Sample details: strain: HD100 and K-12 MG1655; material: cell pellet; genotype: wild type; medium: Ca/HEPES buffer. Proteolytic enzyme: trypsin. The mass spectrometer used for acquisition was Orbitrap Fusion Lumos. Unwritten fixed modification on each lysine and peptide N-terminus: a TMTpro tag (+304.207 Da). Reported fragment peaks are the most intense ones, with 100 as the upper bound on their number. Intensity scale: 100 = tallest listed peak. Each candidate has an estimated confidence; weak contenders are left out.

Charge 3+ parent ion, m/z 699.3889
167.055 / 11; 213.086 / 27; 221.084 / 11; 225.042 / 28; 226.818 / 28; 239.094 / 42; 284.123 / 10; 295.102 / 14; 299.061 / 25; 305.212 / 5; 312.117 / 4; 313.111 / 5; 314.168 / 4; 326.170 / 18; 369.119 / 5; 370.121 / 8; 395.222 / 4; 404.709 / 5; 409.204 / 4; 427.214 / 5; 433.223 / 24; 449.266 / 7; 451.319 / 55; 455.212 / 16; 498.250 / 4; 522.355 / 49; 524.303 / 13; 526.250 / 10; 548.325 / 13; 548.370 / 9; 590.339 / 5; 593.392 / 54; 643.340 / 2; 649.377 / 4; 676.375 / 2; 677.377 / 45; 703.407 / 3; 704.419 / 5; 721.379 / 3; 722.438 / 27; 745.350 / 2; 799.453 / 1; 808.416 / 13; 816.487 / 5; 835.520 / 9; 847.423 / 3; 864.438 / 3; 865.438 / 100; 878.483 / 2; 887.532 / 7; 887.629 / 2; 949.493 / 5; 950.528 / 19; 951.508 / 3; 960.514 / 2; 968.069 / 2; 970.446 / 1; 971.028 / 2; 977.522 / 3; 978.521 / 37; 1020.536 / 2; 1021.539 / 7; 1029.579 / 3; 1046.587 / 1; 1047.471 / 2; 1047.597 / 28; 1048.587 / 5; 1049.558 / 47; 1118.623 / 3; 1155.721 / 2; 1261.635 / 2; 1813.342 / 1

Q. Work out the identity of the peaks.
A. y1 at 451.32 | y2 at 522.36 | y3 at 593.39 | y4 at 722.44 | y5 at 835.52 | y7 at 1047.60 | y7++ at 524.30 | y8 at 1118.62 | b2 at 449.27 | b4 at 677.38 | b5 at 808.42 | b6 at 865.44 | b7 at 978.52 | b8 at 1049.56 | b10 at 1261.64 | y4-H2O at 704.42 | y7-H2O at 1029.58 | b6-H2O at 847.42 | b7-H2O at 960.51 | a7 at 950.53 | internal PD at 213.09 | internal APD at 284.12 | internal LEA at 314.17 | internal PDL at 326.17 | internal PDLE at 455.21 | internal PDLEA at 526.25 | whole tag at 305.21

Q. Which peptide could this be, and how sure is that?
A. GSVEMGIAPDLEAAK
P(correct): 99%

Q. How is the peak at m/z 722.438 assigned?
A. Assignment for m/z 722.438: y4, i.e. the last 4 residues (EAAK), charge 1+.

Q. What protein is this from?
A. PrpF family protein (Bd2841, Q6MJD8), residues 243 to 257.

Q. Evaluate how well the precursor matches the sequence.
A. The computed m/z is 699.3900; the error is therefore -1.5 ppm.